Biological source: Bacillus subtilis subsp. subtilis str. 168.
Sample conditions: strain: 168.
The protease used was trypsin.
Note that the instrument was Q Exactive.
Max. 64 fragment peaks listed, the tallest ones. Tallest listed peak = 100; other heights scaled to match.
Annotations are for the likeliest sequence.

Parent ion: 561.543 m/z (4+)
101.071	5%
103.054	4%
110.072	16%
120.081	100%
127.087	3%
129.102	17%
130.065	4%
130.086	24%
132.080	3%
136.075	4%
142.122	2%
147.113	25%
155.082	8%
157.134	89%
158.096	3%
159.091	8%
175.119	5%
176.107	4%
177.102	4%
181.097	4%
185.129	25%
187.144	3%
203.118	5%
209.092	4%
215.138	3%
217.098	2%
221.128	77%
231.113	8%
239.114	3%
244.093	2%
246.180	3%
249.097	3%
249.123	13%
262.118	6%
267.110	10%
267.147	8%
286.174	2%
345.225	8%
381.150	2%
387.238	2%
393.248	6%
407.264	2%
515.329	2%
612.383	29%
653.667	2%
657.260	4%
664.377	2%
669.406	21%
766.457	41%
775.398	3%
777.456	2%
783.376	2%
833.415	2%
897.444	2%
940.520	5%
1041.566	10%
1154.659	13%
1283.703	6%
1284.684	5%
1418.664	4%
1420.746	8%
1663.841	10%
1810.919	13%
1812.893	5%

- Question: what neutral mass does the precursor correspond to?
  The value is 2242.143 Da, the product of (m/z − 1.00728) and 4.

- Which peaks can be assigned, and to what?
  147.11,y1 +K
246.18,y2 +V
393.25,y3 +F
664.38,y5 +RD
777.46,y6 +L
940.52,y7 +Y
1041.57,y8 +T
1154.66,y9 +L
1283.70,y10 +E
1420.75,y11 +H
775.40,y12^2 +E
1663.84,y13 +N
1810.92,y14 +F
185.13,b2 +AL
286.17,b3 +T
129.10,y1-18
130.09,y1-17
897.44,y14-17^2
157.13,a2
187.14,LT-28 internal
215.14,LT internal
221.13,TF-28 internal
231.11,TF-18 internal
239.11,EH-28 internal
244.09,NE internal
249.10,EH-18 internal
249.12,TF internal
262.12,FN internal
267.11,EH internal
381.15,NEH internal
110.07,imm. H
120.08,imm. F
136.08,imm. Y

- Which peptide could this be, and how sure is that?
  ALTFFNEHELTYLRDFVK
Assignment confidence: secure
Could also be: -

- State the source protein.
  Glucose-6-phosphate isomerase (pgi, P80860), residues 11 to 28.

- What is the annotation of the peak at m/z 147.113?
  What appears at m/z 147.113 is y1, namely the last residue (K), charge 1+.

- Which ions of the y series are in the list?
  y1, y2, y3, y5, y6, y7, y8, y9, y10, y11, y12, y13 and y14.

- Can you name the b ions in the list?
  b2 and b3.